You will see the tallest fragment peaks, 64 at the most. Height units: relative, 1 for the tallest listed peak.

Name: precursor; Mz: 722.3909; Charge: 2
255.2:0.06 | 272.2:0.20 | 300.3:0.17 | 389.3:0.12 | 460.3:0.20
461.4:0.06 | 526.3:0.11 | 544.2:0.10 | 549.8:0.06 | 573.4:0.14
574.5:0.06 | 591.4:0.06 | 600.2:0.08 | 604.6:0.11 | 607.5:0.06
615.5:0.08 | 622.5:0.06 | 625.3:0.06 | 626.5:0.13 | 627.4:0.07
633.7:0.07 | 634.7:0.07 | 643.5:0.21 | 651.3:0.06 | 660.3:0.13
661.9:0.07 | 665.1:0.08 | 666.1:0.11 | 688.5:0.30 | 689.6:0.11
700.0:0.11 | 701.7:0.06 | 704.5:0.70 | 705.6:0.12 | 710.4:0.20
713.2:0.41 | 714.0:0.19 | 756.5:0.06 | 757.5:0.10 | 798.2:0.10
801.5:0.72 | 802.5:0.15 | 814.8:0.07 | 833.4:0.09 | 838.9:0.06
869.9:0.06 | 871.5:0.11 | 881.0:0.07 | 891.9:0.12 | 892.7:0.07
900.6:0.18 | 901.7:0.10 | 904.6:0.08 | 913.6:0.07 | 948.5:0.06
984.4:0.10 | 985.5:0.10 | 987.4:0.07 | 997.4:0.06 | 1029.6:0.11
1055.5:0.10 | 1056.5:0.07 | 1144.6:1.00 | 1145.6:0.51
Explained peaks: 389.3 is y3, 460.3 is y4, 573.4 is y5, 688.5 is y6, 801.5 is y7, 900.6 is y8, 1029.6 is y9, 1144.6 is y10, 300.3 is b2, 544.2 is b4, 643.5 is b5, 756.5 is b6, 871.5 is b7, 984.4 is b8, 1055.5 is b9, 526.3 is b4-H2O, 625.3 is b5-H2O, 272.2 is a2, 615.5 is a5, 713.2 is precursor-H2O²⁺, 461.4 is y4+i, 574.5 is y5+i, 689.6 is y6+i, 802.5 is y7+i, 901.7 is y8+i, 1056.5 is b9+i, 1145.6 is y10+i
First choice: WIDEVLDIALEK
Match confidence: 99%
Calculated mass: 1442.7657 Da; Share of listed intensity explained: 59%; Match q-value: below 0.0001; Observed mass: 1442.767 Da; Order not shown by the fragments: W1-I2, L10-K12

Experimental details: Organisms in this study: Bathymodiolus thermophilus and Bathymodiolus azoricus. Conditions of this sample: material: gill tissue. Digestion enzyme: trypsin. Fragment tolerance: 0.5 m/z.